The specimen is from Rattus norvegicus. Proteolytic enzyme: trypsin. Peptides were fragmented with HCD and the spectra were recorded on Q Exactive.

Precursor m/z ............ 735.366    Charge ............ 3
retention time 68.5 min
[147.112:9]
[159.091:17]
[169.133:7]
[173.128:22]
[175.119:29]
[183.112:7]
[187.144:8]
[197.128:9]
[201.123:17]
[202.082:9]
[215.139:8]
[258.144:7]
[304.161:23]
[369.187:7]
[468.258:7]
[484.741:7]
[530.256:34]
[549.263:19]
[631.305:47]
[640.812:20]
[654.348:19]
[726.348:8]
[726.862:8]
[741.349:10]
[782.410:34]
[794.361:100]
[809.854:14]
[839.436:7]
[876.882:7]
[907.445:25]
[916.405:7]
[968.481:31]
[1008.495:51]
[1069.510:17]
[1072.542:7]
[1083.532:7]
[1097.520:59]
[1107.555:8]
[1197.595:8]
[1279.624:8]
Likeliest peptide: RPDVSVQGEEVTLYTPEER - secure
Modifications: none
Molecular formula: C94H150N26O35
Calculated monoisotopic mass: 2203.0757 Da
Bond coverage: 14 of 18
Species: Rattus norvegicus
Precursor neutral mass: 2203.076 Da
Residues the ladder does not order: R1-D3, S5-V6, P16-E17
Interpreted peaks: y1 = 175.119; y2 = 304.161; y4 = 530.256; y5 = 631.305; y6 = 794.361; y7 = 907.445; y8 = 1008.495; y9 = 1107.555; b3 = 369.187; b4 = 468.258; b6 = 654.348; b7 = 782.410; b8 = 839.436; b9 = 968.481; b9^2 = 484.741; b10 = 1097.520; b10^2 = 549.263; b12-H2O = 1279.624; b12-NH3^2 = 640.812; internal-VT-CO = 173.128; internal-VT-H2O = 183.112; internal-TL-CO = 187.144; internal-TL-H2O = 197.128; internal-VT = 201.123; internal-TL = 215.139